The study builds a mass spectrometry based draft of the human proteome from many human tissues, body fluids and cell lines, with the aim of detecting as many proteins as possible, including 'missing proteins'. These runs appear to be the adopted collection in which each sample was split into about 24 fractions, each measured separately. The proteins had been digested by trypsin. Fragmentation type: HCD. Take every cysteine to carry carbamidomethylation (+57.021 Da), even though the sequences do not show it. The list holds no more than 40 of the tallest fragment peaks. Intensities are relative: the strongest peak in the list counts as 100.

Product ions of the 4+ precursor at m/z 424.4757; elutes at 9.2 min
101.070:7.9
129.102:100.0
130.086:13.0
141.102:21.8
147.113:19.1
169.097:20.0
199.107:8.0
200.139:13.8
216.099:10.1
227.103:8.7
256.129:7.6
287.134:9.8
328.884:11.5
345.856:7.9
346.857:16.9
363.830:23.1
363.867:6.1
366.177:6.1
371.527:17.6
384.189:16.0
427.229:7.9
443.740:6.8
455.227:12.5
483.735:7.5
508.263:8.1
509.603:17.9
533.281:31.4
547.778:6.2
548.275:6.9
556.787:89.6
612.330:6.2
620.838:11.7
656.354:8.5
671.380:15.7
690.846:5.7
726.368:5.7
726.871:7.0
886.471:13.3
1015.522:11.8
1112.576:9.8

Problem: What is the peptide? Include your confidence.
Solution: {"PASQAKPESQPRAAEK": "99%"}

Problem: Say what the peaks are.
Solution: 129.10 -> y1-H2O | 556.79 -> y10++ | 533.28 -> y15+++ | 141.10 -> a2 | 169.10 -> b2 | 147.11 -> y1 | 509.60 -> y14+++ | 371.53 -> y10+++ | 384.19 -> b4 | 671.38 -> y6 | 200.14 -> int. AK | 886.47 -> y8 | 130.09 -> y1-NH3 | 455.23 -> b5 | 1015.52 -> y9 | 620.84 -> y11++ | 216.10 -> int. SQ | 1112.58 -> y10 | 287.13 -> int. ASQ | 227.10 -> int. PE | 656.35 -> y12++ | 508.26 -> y9++ | 199.11 -> int. PE-CO | 427.23 -> a5 | 101.07 -> immonium Q | 256.13 -> b3 | 548.28 -> y10-NH3++ | 443.74 -> y8++ | 612.33 -> y11-NH3++ | 547.78 -> y10-H2O++ | 366.18 -> b4-H2O

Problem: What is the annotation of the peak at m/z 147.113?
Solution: The ion observed at m/z 147.113 is y1. It represents the last residue (K), charge 1+.

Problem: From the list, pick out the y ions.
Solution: y1, y6, y8, y9, y10, y11, y12, y14 and y15.

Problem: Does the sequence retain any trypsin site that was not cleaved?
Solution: 1: after R12.